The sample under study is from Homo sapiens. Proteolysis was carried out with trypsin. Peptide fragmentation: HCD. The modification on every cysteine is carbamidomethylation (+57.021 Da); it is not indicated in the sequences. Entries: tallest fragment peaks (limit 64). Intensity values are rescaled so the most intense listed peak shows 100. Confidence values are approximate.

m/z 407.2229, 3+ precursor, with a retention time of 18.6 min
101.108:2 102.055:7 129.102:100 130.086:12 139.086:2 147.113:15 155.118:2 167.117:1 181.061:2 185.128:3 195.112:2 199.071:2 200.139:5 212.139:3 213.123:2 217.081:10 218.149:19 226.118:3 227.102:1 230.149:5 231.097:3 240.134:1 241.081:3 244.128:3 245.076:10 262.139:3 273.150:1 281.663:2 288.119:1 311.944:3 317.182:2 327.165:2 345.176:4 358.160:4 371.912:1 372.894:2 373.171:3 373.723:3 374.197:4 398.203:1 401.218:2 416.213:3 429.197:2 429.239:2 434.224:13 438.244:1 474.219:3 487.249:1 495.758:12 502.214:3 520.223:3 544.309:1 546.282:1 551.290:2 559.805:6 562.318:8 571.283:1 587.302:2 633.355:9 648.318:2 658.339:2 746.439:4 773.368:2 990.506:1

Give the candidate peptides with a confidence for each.
TKDELAKSEAK
Estimated probability: 99%
Alternatives: -

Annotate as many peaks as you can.
* 101.108 = immonium K
* 102.055 = immonium E
* 129.102 = y1-H2O
* 130.086 = y1-NH3
* 147.113 = y1
* 185.128 = internal-LA
* 199.071 = internal-SE-H2O
* 200.139 = y2-H2O
* 212.139 = b2-H2O
* 213.123 = b2-NH3
* 217.081 = internal-SE
* 218.149 = y2
* 230.149 = b2
* 244.128 = internal-KD
* 245.076 = internal-DE
* 273.150 = y5-NH3++
* 281.663 = y5++
* 288.119 = internal-SEA
* 317.182 = y6++
* 327.165 = b3-H2O
* 345.176 = b3
* 358.160 = internal-DEL
* 373.171 = internal-KDE
* 373.723 = y7++
* 401.218 = precursor-H2O+++
* 416.213 = y4-H2O
* 429.197 = internal-DELA
* 429.239 = y8-H2O++
* 434.224 = y4
* 438.244 = y8++
* 474.219 = b4
* 487.249 = y9-NH3++
* 495.758 = y9++
* 544.309 = y5-H2O
* 551.290 = y10-NH3++
* 559.805 = y10++
* 562.318 = y5
* 587.302 = b5
* 633.355 = y6
* 658.339 = b6
* 746.439 = y7
* 990.506 = y9

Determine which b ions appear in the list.
b2, b3, b4, b5 and b6.

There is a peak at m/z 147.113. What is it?
The peak at m/z 147.113 is the ion y1, which here means the last residue (K), charge 1+.

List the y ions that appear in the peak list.
y1, y2, y4, y5, y6, y7, y8, y9 and y10.

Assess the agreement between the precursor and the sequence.
That is an error of +1.1 ppm, since the calculated m/z is 407.2225.